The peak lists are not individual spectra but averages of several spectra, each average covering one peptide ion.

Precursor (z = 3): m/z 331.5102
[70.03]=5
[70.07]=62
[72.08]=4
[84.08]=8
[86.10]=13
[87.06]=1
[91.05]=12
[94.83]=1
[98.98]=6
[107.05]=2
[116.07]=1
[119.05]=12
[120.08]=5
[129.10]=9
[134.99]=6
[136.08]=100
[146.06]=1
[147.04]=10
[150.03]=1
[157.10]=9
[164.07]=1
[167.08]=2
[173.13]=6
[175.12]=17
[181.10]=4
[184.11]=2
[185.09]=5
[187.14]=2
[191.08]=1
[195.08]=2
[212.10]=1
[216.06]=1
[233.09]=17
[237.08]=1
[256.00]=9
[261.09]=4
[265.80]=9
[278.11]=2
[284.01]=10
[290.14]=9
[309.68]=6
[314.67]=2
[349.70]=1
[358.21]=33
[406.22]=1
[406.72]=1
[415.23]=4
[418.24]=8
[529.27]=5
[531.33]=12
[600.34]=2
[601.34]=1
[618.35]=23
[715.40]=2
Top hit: YNPSLKDR 0.99
Molecular formula: C43H69N13O14
Explained intensity: 69%
Backbone bonds with an ion: 7 of 7
Annotated peaks:
- y(1)+ +R, 175.12
- y(2)+ +D, 290.14
- y(3)+ +K, 418.24
- y(4)+ +L, 531.33
- y(5)+ +S, 618.35
- y(5)++, 309.68
- y(6)+ +P, 715.40
- y(6)++, 358.21
- y(7)++ +N, 415.23
- b(2)+ +YN, 278.11
- y(5)-H2O+, 600.34
- y(7)-H2O++, 406.22
- y(7)-NH3++, 406.72
- b(2)-NH3+, 261.09
- int PS-CO, 157.10
- int PS-H2O, 167.08
- int NP-CO, 184.11
- int PS, 185.09
- int NP, 212.10
- immonium P, 70.07
- immonium K-NH3, 84.08
- immonium L/I, 86.10
- immonium N, 87.06
- immonium Y, 136.08

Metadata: The spectra were recorded with HCD fragmentation.